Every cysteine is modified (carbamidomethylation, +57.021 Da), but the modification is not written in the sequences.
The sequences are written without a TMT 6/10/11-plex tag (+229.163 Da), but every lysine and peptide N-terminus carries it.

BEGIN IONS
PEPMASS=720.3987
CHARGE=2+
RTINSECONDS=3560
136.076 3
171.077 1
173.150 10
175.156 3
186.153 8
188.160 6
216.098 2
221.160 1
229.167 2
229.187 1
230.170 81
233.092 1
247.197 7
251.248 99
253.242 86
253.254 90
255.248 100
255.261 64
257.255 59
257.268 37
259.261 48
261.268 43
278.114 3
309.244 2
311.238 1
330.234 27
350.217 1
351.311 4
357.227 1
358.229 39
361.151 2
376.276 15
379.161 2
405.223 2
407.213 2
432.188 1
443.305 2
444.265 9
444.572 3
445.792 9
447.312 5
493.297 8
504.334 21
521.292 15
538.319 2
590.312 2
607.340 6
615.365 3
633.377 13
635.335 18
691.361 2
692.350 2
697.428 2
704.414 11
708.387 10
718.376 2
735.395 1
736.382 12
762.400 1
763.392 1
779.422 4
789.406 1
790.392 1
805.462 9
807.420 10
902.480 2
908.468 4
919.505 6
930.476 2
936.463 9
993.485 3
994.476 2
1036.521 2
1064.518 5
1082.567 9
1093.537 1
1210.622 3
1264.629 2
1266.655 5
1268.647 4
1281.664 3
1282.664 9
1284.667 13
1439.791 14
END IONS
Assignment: QYNTAEGAK (0.99)
Intensity explained: 33% | Backbone bonds with an ion: 8 of 8 | Protein's organism: Mytilus galloprovincialis | Order taken from the database: none
Identified fragments: intact tag at 230.170; b1 at 358.229; a1 at 330.234; y3 at 504.334; b3 at 635.335; y1 at 376.276; b2 at 521.292; prec at 1439.791; y4 at 633.377; b4 at 736.382; y5 at 704.414; b5 at 807.420; a4 at 708.387; y6 at 805.462; y8 at 1082.567; b6 at 936.463; a2 at 493.297; y7 at 919.505; a3 at 607.340; y2 at 447.312; b8 at 1064.518; a6 at 908.468; a5 at 779.422; b7 at 993.485; y4-H2O at 615.365; immonium Y at 136.076; internal YNT at 379.161; a8 at 1036.521; b4-H2O at 718.376; y7-NH3 at 902.480; internal YNT-H2O at 361.151; b5-NH3 at 790.392; b5-H2O at 789.406

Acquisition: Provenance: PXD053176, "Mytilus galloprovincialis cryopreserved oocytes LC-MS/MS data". organism=Mytilus galloprovincialis. Conditions of this sample: material: oocytes; multiplexed conditions: seawater control, DMSO 1.5 M, ethylene glycol 1.5 M, each cryoprotectant with flash freezing or monitored slow freezing; fraction: 3. The protease here was trypsin. The experiment used LTQ Orbitrap Elite as its mass spectrometer.